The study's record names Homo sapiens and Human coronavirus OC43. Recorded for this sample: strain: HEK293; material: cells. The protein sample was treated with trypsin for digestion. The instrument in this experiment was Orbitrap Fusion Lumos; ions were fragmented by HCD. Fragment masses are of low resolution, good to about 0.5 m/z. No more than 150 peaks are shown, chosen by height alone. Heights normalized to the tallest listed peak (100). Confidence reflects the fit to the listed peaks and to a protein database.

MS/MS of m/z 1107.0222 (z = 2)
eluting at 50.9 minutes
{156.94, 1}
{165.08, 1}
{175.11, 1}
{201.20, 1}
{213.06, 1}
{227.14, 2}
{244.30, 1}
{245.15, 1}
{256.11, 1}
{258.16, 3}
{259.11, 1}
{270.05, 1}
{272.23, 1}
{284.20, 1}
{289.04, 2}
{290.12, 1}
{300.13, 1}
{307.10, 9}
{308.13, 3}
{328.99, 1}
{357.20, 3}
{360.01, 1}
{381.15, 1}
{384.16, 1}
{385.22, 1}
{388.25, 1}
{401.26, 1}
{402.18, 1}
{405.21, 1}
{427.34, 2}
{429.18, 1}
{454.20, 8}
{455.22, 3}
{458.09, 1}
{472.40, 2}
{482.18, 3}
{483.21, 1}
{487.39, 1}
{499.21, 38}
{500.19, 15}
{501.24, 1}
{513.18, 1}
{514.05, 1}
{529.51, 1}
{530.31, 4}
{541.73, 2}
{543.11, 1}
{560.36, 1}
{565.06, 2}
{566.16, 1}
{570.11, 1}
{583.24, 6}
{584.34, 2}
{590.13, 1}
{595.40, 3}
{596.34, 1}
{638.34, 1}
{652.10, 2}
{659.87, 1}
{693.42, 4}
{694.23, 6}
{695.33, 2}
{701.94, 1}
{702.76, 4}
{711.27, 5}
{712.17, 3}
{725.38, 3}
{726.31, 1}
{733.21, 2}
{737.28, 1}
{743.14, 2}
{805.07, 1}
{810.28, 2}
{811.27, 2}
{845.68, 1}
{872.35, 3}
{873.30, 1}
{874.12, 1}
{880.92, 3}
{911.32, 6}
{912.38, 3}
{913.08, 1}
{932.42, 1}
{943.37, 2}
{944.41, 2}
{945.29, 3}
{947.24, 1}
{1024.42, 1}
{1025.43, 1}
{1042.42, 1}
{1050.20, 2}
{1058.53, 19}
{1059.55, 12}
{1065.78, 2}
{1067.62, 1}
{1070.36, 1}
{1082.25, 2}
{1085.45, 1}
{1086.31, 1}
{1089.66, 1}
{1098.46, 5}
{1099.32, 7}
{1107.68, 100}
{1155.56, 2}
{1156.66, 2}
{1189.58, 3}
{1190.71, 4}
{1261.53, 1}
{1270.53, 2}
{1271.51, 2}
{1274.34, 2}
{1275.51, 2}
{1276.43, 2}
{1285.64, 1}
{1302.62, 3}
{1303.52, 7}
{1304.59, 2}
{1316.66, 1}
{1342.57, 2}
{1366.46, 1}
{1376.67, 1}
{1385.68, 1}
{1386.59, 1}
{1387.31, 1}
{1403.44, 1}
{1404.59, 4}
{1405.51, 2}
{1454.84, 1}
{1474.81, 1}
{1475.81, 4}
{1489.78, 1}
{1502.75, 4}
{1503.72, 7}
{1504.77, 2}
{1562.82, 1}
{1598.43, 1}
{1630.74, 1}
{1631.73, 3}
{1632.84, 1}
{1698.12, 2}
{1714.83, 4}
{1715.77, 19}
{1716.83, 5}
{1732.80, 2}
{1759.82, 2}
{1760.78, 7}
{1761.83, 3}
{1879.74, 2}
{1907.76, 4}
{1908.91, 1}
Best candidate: RQVDPEFADMITVQEFC[+57.0215]K
ID confidence: confident, 99%
Modifications: carbamidomethylation on C17
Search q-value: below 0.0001
Protein match: Kinesin-like protein KIF23 (KIF23, Q02241)
Position in protein: 189-206
Interpreted peaks:
* 307.10 = y2
* 454.20 = y3
* 583.24 = y4
* 711.27 = y5
* 810.28 = y6
* 911.32 = y7
* 1024.42 = y8
* 1155.56 = y9
* 1270.53 = y10
* 1714.83 = y14
* 384.16 = b3
* 499.21 = b4
* 596.34 = b5
* 725.38 = b6
* 872.35 = b7
* 943.37 = b8
* 1058.53 = b9
* 1189.58 = b10
* 595.40 = b10(2+)
* 1302.62 = b11
* 1502.75 = b13
* 1630.74 = b14
* 1759.82 = b15
* 694.23 = y5-NH3
* 482.18 = b4-NH3
* 1285.64 = b11-NH3
* 1385.68 = b12-H2O
* 1386.59 = b12-NH3
* 455.22 = y3+i
* 483.21 = b4-NH3+i
* 500.19 = b4+i
* 584.34 = y4+i
* 695.33 = y5-NH3+i
* 726.31 = b6+i
* 873.30 = b7+i
* 912.38 = y7+i
* 1059.55 = b9+i